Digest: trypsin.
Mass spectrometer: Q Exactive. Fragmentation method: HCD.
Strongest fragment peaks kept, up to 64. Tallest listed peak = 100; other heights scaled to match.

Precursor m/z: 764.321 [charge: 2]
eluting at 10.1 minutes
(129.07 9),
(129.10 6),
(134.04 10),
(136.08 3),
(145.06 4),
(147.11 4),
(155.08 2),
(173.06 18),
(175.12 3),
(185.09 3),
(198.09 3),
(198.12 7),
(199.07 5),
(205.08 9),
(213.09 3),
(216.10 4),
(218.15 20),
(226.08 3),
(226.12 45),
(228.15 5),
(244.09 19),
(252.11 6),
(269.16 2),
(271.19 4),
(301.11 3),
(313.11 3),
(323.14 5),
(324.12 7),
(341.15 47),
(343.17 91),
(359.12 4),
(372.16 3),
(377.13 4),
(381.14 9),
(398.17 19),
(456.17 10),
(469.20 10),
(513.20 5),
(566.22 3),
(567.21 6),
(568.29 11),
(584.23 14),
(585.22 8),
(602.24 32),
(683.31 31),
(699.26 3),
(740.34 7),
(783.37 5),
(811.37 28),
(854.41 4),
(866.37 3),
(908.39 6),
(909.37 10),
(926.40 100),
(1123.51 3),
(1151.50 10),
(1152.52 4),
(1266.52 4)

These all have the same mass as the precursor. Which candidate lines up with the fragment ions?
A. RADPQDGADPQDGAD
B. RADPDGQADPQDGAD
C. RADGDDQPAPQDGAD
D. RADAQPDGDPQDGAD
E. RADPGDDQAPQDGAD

A

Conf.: confident
Fragment assignments: int GA (129.07), y1 (134.04), int DG-CO (145.06), int DG (173.06), int DP-CO (185.09), int PQ-CO (198.12), y2 (205.08), int DP (213.09), int PQ (226.12), b2 (228.15), y3-H2O (244.09), int QDG (301.11), int DPQ (341.15), b3 (343.17), y4-H2O (359.12), y4 (377.13), int PQDG (398.17), int DPQD (456.17), int PQDGA (469.20), b5 (568.29), y6-H2O (584.23), y6-NH3 (585.22), y6 (602.24), b6 (683.31), y7-H2O (699.26), b7 (740.34), a8 (783.37), b8 (811.37), b9-H2O (908.39), b9-NH3 (909.37), b9 (926.40), a11 (1123.51), b11 (1151.50), b12 (1266.52)